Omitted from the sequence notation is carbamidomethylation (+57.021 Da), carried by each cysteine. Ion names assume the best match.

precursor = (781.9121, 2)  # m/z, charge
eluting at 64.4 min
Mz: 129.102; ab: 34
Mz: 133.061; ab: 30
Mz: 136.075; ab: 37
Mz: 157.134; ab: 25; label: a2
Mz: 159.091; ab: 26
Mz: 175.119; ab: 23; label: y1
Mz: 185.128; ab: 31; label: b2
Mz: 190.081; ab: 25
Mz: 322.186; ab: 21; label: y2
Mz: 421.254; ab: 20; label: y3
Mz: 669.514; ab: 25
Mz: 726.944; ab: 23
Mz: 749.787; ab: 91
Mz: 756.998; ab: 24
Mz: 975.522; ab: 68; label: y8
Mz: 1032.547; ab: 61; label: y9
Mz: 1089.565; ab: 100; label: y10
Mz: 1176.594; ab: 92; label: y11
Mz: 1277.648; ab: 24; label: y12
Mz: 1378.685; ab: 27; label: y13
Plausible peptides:
1. ALTTSGGPENTLVFR (99%)
Organism: Mus musculus

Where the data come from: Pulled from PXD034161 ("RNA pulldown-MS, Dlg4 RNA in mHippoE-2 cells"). This sample is of Mus musculus origin. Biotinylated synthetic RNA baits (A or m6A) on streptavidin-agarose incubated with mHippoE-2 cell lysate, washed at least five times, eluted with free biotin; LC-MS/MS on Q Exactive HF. Sample details: strain: mHippoE-2; material: hippocampal cell line lysate; extract: RNA pulldown, streptavidin-agarose, biotin elution. Digest: trypsin. What were the spectra measured on? Q Exactive HF.